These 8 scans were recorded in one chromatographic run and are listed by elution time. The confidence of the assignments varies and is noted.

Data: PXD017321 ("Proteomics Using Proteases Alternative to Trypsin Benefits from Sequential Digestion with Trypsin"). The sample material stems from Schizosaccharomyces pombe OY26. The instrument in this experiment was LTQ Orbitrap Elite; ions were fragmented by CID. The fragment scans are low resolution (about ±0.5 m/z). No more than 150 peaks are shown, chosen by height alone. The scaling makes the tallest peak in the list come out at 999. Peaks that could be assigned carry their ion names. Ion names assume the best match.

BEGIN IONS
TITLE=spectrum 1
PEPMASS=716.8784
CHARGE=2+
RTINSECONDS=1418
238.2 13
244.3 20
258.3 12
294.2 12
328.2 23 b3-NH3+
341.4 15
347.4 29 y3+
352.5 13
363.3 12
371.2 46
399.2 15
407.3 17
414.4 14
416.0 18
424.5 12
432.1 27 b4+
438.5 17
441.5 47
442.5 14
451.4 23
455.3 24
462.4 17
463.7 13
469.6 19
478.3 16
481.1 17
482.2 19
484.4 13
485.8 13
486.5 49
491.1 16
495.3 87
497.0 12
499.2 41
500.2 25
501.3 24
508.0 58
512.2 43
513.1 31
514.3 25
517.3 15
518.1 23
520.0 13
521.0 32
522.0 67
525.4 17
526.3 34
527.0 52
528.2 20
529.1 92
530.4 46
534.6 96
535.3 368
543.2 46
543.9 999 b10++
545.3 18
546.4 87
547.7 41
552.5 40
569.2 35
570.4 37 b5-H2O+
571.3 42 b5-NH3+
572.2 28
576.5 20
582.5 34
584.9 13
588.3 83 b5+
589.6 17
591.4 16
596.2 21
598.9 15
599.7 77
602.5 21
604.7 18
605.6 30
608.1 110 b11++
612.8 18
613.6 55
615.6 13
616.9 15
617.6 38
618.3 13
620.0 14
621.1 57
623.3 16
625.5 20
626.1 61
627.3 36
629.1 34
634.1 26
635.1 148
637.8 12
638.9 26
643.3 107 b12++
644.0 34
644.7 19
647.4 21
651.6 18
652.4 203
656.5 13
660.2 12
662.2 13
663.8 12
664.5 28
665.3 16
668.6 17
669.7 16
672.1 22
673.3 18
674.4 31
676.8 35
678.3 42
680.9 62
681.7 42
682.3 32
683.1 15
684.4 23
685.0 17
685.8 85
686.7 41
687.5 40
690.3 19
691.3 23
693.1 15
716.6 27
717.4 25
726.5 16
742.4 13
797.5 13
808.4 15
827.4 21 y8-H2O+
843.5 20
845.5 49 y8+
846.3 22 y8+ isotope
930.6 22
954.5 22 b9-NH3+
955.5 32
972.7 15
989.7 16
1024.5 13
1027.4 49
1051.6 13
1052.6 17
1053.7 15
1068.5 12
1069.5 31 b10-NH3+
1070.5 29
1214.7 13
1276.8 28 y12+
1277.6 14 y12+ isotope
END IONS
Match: RSTSRKPSADKAE
Chance of being right: 98%
Other possibilities: none
Mods: none
Elemental formula: C57H101N21O22
Share of listed intensity explained: 28%
Bonds covered: 6 of 12
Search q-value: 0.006

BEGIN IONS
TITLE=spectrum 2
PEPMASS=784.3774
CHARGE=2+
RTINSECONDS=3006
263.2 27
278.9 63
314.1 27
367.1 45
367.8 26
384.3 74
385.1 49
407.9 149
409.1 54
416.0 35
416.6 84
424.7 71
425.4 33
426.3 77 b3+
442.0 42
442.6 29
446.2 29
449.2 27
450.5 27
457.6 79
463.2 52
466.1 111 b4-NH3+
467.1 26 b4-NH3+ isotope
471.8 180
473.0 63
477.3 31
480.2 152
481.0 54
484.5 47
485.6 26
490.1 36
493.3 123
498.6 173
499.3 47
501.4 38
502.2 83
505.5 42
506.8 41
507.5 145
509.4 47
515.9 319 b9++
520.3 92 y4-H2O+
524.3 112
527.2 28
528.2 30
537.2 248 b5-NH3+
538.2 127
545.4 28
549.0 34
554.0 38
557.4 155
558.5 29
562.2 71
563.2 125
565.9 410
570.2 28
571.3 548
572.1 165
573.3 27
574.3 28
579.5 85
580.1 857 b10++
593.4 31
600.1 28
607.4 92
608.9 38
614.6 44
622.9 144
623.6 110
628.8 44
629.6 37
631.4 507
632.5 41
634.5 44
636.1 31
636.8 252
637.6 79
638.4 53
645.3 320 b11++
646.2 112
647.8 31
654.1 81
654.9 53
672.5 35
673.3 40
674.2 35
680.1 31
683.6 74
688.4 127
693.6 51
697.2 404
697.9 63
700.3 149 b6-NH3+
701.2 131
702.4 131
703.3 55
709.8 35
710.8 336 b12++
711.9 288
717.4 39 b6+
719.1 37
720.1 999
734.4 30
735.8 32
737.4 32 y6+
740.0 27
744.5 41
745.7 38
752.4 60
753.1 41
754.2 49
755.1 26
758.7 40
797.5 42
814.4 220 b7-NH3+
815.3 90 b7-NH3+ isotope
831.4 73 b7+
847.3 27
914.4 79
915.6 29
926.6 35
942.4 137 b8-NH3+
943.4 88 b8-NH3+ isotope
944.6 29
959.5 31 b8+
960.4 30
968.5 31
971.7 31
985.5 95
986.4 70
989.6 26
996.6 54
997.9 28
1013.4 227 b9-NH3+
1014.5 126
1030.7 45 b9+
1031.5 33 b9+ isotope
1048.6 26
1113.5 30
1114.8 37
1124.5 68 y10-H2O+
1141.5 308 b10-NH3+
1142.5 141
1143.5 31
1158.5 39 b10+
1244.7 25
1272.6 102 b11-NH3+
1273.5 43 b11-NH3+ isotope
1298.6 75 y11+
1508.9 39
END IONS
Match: RIRGAYNQAQMME
Chance of being right: 99%
Other possibilities: none
Mods: none
Elemental formula: C64H106N22O20S2
Share of listed intensity explained: 29%
Bonds covered: 9 of 12
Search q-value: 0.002

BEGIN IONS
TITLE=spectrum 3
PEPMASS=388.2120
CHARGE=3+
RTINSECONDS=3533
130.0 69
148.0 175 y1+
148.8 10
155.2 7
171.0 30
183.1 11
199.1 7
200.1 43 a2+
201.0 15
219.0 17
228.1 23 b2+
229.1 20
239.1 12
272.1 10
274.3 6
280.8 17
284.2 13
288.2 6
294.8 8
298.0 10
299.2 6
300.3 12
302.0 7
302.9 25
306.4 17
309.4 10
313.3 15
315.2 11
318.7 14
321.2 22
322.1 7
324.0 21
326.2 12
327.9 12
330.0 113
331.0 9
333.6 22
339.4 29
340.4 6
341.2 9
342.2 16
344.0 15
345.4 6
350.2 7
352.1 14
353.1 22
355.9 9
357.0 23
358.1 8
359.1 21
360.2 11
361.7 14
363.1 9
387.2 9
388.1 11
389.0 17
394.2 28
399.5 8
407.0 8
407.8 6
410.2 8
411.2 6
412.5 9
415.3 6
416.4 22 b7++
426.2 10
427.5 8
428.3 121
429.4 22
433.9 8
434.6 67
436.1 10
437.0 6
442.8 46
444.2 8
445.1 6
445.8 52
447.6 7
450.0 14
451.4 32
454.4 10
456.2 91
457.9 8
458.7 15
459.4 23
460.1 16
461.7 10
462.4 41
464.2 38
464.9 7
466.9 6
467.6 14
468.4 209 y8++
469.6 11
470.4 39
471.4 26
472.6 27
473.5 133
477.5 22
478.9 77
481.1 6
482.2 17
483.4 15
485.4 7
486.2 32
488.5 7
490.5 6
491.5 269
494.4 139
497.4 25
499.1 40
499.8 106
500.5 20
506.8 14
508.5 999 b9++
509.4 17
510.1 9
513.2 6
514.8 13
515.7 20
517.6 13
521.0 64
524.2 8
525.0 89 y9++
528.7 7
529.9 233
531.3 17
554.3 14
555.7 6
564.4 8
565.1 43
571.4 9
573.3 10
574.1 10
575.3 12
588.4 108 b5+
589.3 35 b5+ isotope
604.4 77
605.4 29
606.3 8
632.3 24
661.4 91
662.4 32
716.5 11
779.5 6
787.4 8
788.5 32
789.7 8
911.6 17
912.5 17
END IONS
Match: NLRGFKDLAE
Chance of being right: 98%
Other possibilities: none
Mods: none
Elemental formula: C51H83N15O16
Share of listed intensity explained: 32%
Bonds covered: 5 of 9
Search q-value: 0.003

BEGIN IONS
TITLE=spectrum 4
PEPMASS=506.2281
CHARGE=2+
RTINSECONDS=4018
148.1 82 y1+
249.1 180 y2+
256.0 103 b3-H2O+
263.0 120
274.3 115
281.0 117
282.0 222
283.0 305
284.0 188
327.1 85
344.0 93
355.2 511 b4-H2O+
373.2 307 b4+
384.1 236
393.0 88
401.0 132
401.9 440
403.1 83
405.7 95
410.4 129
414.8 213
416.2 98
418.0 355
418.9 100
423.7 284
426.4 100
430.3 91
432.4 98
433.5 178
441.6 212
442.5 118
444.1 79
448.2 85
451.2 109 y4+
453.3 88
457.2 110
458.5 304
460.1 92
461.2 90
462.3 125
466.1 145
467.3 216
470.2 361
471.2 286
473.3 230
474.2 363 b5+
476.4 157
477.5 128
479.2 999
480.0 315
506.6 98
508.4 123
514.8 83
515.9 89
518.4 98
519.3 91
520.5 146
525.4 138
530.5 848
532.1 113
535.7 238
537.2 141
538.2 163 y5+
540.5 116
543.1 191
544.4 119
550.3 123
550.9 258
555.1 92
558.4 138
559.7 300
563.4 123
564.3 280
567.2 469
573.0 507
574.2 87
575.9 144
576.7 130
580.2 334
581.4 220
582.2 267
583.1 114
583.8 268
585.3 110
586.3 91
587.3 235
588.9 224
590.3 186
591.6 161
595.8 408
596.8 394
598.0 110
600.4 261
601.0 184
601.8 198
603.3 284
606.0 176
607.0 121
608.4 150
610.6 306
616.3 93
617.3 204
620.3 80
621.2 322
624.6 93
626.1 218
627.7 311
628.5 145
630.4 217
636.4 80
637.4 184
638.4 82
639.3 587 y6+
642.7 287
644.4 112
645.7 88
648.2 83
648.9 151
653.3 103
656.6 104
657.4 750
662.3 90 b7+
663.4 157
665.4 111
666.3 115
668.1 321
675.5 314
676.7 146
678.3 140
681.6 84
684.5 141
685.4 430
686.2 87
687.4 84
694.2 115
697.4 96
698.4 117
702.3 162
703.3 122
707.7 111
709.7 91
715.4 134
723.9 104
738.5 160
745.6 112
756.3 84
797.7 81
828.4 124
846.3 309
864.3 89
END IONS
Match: (ac)-SGSVTSTTTE
Chance of being right: 60%
Other possibilities: none

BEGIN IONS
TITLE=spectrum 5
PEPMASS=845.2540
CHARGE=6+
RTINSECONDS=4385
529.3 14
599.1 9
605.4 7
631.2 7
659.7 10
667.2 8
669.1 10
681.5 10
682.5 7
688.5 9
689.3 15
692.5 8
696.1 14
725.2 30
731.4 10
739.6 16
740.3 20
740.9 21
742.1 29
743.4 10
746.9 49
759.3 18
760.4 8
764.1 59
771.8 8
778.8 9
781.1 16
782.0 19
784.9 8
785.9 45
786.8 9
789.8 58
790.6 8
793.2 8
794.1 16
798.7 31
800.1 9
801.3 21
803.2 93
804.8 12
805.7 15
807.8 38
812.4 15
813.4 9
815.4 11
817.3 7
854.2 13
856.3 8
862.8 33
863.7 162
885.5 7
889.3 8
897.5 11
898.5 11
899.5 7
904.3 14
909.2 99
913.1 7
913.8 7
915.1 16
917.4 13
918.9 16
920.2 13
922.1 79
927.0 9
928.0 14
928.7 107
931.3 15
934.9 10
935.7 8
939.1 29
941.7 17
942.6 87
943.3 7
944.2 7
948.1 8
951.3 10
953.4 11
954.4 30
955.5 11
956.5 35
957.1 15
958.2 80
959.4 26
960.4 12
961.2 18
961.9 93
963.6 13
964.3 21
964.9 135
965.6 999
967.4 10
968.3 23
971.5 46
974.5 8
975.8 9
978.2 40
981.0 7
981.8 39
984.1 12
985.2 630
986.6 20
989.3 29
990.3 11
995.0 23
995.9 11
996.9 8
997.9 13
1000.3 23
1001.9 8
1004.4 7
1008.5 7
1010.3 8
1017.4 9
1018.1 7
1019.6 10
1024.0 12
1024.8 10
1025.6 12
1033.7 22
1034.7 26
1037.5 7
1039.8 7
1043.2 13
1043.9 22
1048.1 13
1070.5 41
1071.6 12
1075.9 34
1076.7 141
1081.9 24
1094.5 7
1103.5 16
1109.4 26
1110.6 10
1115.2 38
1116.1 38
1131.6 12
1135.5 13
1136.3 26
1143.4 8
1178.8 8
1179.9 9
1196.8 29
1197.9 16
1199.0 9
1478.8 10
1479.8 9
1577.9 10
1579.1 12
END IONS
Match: no confident match

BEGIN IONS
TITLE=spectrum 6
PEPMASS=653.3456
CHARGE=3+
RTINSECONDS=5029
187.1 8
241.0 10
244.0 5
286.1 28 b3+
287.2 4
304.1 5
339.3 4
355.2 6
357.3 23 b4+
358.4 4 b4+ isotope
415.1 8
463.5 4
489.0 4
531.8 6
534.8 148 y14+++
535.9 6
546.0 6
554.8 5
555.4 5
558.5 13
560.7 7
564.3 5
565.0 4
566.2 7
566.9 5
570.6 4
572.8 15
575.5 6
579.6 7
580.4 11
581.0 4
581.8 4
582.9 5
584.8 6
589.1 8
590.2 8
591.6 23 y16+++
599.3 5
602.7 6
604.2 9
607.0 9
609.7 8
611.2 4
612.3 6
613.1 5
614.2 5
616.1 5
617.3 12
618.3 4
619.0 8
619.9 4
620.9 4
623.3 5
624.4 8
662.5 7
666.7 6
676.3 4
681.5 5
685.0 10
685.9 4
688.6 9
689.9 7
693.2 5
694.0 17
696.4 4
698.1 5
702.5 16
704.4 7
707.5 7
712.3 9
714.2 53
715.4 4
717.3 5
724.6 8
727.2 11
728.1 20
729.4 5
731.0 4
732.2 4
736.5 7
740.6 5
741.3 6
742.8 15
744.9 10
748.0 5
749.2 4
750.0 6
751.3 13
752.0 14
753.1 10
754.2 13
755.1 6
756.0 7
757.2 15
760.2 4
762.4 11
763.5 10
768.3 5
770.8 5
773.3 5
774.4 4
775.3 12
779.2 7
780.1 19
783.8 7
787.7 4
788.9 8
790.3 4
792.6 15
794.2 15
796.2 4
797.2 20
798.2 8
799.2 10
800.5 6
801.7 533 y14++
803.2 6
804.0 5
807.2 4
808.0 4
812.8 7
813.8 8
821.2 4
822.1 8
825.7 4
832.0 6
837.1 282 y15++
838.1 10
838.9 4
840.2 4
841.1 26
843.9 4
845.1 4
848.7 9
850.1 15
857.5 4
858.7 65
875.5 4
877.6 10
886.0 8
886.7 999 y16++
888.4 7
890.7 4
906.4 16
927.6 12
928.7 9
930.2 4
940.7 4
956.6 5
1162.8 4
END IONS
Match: SVVAPQVDVSKWSGKELE
Chance of being right: 60%
Other possibilities: none

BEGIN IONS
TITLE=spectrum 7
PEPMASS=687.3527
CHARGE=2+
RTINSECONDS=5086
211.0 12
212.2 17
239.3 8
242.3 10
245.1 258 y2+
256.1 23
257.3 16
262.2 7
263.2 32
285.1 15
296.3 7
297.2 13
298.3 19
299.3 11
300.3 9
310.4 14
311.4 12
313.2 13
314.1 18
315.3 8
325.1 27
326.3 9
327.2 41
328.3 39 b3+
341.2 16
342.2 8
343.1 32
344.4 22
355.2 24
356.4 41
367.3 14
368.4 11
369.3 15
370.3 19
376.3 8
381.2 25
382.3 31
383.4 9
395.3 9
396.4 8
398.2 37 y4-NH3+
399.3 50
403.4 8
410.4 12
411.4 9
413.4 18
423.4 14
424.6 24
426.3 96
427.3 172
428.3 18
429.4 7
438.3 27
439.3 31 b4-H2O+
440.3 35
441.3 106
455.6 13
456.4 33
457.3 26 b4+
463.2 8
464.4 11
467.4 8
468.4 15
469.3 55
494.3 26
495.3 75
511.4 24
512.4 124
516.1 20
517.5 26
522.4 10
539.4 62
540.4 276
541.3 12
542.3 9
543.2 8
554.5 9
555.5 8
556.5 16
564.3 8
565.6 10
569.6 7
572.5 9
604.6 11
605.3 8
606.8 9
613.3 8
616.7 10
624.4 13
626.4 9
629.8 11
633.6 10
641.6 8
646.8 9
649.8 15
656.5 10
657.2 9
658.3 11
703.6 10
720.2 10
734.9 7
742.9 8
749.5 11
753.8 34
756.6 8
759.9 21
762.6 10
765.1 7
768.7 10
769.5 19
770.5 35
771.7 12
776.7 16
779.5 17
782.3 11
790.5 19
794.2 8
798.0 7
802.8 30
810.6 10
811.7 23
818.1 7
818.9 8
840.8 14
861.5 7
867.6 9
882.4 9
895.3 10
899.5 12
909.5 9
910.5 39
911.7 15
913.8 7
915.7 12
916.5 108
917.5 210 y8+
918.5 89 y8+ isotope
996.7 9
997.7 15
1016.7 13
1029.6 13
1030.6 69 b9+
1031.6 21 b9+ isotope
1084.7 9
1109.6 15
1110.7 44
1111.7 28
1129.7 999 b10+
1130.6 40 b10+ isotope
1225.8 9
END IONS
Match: ITIEDMKQAVPE
Chance of being right: 75%
Other possibilities: none

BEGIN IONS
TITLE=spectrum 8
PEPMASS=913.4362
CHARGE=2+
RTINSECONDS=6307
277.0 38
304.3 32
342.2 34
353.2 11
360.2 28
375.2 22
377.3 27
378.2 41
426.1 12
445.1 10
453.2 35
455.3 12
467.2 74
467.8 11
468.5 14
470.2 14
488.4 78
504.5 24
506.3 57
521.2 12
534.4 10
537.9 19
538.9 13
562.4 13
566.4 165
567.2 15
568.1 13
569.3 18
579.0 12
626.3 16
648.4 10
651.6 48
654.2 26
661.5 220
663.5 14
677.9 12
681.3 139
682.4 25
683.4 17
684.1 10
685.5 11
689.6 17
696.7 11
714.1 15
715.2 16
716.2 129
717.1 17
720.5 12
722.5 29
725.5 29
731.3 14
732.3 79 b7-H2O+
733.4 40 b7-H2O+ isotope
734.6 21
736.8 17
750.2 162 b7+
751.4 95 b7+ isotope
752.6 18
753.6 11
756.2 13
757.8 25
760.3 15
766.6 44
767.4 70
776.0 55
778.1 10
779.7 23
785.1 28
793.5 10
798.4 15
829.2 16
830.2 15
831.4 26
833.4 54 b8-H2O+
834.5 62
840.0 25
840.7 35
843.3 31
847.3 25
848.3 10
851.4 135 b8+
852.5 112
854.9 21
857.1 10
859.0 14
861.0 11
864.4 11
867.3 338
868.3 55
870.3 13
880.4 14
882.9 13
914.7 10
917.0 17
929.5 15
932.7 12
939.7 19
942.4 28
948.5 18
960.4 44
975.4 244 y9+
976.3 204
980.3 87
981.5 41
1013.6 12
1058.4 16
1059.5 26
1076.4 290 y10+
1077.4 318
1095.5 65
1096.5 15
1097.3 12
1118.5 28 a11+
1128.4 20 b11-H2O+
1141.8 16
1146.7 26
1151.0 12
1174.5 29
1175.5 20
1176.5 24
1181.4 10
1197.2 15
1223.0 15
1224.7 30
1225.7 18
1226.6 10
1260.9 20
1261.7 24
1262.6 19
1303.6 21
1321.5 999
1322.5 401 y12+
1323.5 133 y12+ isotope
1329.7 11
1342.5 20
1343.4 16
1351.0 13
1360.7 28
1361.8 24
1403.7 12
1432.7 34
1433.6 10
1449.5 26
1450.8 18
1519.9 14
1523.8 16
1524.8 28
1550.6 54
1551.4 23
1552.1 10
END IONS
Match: GYSPVFVTPPTNSPYAE
Chance of being right: 90%
Other possibilities: none
Mods: none
Elemental formula: C85H120N18O27
Share of listed intensity explained: 23%
Bonds covered: 3 of 16
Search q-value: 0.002